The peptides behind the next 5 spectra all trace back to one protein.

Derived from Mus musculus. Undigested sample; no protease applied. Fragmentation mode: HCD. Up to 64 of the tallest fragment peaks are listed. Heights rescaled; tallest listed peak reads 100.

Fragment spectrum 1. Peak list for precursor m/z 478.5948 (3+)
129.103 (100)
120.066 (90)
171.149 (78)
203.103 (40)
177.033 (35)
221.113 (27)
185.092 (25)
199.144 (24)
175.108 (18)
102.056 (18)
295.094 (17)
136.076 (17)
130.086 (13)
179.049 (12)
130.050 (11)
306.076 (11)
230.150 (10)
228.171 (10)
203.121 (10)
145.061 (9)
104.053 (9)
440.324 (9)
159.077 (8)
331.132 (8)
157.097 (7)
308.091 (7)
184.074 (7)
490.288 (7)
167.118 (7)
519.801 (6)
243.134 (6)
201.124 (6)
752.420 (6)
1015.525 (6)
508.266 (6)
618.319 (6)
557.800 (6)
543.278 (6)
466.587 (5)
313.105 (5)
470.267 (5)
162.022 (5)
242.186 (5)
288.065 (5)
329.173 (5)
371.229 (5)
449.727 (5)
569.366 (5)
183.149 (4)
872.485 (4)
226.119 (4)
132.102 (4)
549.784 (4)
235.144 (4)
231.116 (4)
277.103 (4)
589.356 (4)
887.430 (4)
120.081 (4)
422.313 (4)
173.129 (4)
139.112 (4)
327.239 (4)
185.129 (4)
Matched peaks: y1 +T = 120.066; y2 +T = 221.113; y11^2+ = 618.319; b2 +VV = 199.144; b3 +K = 327.239; b4 +L = 440.324; b5 +E = 569.366; b10^2+ = 557.800; y1-H2O = 102.056; y2-H2O = 203.103; b4-H2O = 422.313; a2 = 171.149; int KLE = 371.229; imm M = 104.053
Ranking:
1. VVKLEGDNKMVTT [firm]

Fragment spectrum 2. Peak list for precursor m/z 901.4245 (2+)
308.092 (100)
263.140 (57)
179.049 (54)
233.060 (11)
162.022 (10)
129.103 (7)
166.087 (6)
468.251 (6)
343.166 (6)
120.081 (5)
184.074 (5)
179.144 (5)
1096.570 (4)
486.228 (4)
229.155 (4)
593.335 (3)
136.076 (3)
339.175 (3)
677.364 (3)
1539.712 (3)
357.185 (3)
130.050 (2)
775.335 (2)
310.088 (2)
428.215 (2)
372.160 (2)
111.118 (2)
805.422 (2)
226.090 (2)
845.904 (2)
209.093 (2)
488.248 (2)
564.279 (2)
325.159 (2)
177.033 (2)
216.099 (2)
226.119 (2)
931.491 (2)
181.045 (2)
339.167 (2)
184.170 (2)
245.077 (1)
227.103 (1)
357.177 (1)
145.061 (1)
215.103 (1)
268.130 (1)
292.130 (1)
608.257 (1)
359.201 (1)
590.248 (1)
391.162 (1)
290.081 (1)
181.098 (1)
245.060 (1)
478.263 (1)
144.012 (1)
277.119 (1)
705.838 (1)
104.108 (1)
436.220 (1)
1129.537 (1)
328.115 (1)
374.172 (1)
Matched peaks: y1 +F = 166.087; y2 +P = 263.140; b2 +SG = 145.061; b4 +KY = 436.220; b5 +Q = 564.279; b6 +L = 677.364; b7 +Q = 805.422; b12^2+ = 705.838; b13 +E = 1539.712; y3-H2O = 374.172; int ENF = 391.162; imm F = 120.081; imm Y = 136.076
Ranking:
1. SGKYQLQSQENFEPF [firm]

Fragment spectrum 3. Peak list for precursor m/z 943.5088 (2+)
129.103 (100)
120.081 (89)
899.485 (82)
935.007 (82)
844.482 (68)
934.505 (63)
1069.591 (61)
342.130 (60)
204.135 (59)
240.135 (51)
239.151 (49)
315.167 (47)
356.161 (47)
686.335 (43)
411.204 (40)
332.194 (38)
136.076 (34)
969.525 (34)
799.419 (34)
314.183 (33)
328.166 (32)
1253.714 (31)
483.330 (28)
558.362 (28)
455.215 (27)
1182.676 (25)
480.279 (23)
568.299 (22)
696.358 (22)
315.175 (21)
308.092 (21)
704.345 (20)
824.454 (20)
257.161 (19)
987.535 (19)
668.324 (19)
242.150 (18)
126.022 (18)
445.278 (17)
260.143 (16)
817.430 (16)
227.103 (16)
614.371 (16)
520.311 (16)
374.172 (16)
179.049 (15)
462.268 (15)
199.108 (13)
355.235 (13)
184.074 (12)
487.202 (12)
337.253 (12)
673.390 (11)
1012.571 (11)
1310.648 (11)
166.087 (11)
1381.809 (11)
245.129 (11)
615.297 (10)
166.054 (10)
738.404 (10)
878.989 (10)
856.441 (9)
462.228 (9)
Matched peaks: y2 +KG = 204.135; y3 +Q = 332.194; y4 +I = 445.278; y5 +L = 558.362; y6 +D = 673.390; y8 +PE = 899.485; y9 +L = 1012.571; y10 +G = 1069.591; y11 +I = 1182.676; y12 +A = 1253.714; y13 +K = 1381.809; y16^2+ +PFM = 878.989; b2 +EP = 227.103; b3 +F = 374.172; b6 +MKA = 704.345; b7 +I = 817.430; b9 +GL = 987.535; y3-H2O = 314.183; y3-NH3 = 315.167; b3-H2O = 356.161; b4-H2O = 487.202; b5-H2O = 615.297; b6-H2O = 686.335; b7-H2O = 799.419; b8-H2O = 856.441; b9-H2O = 969.525; b12-H2O = 1310.648; a2 = 199.108; precursor-H2O^2+ = 934.505; int IQ = 242.150; int PF = 245.129; int QK = 257.161; int MK = 260.143; int PED = 342.130; int LIQ = 355.235; int LPED = 455.215; int LIQK = 483.330; int PEDLI = 568.299; int PEDLIQ = 696.358; imm F = 120.081; precursor-H2O^2+ isotope = 935.007
Ranking:
1. EPFMKAIGLPEDLIQKG [firm]

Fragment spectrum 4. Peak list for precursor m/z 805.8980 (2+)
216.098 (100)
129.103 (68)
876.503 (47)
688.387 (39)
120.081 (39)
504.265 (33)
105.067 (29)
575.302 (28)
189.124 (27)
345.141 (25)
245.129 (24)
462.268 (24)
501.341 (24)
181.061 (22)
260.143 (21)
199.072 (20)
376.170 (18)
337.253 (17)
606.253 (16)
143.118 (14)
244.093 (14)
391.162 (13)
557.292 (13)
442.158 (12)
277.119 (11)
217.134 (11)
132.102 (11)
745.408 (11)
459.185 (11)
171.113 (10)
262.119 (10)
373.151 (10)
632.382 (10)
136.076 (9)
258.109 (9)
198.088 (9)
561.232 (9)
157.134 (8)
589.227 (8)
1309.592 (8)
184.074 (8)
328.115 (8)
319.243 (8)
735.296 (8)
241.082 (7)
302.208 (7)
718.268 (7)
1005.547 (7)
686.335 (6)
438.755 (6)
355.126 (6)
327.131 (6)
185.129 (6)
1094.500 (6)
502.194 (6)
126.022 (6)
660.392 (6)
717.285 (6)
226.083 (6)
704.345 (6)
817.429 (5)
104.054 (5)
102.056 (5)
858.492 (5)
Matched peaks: y1 +L = 132.102; y2 +G = 189.124; y3 +I = 302.208; y5 +KA = 501.341; y6 +M = 632.382; y8 +PF = 876.503; y8^2+ = 438.755; y9 +E = 1005.547; b2 +SQ = 216.098; b3 +E = 345.141; b4 +N = 459.185; b5 +F = 606.253; b6 +E = 735.296; b11 = 1309.592; y2-H2O = 171.113; b2-H2O = 198.088; b2-NH3 = 199.072; b3-H2O = 327.131; b3-NH3 = 328.115; b4-NH3 = 442.158; b5-NH3 = 589.227; b6-H2O = 717.285; b6-NH3 = 718.268; int AI-CO = 157.134; int AI = 185.129; int PF-CO = 217.134; int EN-H2O = 226.083; int EN = 244.093; int PF = 245.129; int QE = 258.109; int MK = 260.143; int NF = 262.119; int FE = 277.119; int ENF-H2O = 373.151; int PFM = 376.170; int ENF = 391.162; int PFMK = 504.265; int PFMKA = 575.302; int PFMKAI = 688.387; imm E = 102.056; imm M = 104.054; imm F = 120.081
Ranking:
1. SQENFEPFMKAIGL [firm]

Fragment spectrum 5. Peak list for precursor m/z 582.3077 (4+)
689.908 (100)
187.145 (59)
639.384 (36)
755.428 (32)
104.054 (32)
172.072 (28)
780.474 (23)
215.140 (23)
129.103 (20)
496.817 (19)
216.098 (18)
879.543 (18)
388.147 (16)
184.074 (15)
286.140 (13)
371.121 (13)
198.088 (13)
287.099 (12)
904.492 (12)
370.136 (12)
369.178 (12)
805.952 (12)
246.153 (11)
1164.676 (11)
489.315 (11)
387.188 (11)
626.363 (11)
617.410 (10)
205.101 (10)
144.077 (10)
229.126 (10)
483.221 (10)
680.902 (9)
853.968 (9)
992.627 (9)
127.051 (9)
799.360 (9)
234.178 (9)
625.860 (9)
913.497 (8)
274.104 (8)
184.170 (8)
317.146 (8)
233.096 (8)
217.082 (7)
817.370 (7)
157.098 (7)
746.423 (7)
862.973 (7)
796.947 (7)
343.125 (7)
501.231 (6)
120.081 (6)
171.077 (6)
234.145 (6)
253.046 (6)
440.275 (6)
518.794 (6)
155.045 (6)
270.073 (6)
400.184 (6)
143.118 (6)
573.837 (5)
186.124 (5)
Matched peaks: y2 +SK = 234.145; y4 +RV = 489.315; y5 +K = 617.410; y6 +Y = 780.474; y7 +V = 879.543; y7^2+ = 440.275; y8 +I = 992.627; y8^2+ = 496.817; y10 +GD = 1164.676; y11^2+ +L = 639.384; y12^2+ +T = 689.908; y13^2+ +M = 755.428; y14^2+ +T = 805.952; y15^2+ +N = 862.973; y16^2+ +T = 913.497; b2 +NG = 172.072; b3 +D = 287.099; b4 +T = 388.147; b5 +I = 501.231; b8 +TNT = 817.370; y1-H2O = 129.103; y10-H2O^2+ = 573.837; y12-H2O^2+ = 680.902; y13-H2O^2+ = 746.423; y14-H2O^2+ = 796.947; y15-H2O^2+ = 853.968; y16-H2O^2+ = 904.492; b2-NH3 = 155.045; b3-NH3 = 270.073; b4-H2O = 370.136; b4-NH3 = 371.121; b5-H2O = 483.221; b8-H2O = 799.360; a2 = 144.077; int TI-CO = 187.145; int TN-H2O = 198.088; int TM-CO = 205.101; int TI = 215.140; int TN = 216.098; int DT = 217.082; int TM = 233.096; int GDT = 274.104; int LGD = 286.140; int TNT = 317.146; int GDTI = 387.188; imm M = 104.054
Ranking:
1. NGDTITNTMTLGDIVYKRVSK [firm]

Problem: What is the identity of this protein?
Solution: Fatty acid-binding protein, liver (Fabp1, P12710).

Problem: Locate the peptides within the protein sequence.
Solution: SGKYQLQSQENFEPF (4-18), SQENFEPFMKAIGL (11-24), EPFMKAIGLPEDLIQKG (16-32), VVKLEGDNKMVTT (82-94), NGDTITNTMTLGDIVYKRVSK (105-125).

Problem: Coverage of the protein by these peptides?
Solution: 50% coverage, from 63 of 127 residues.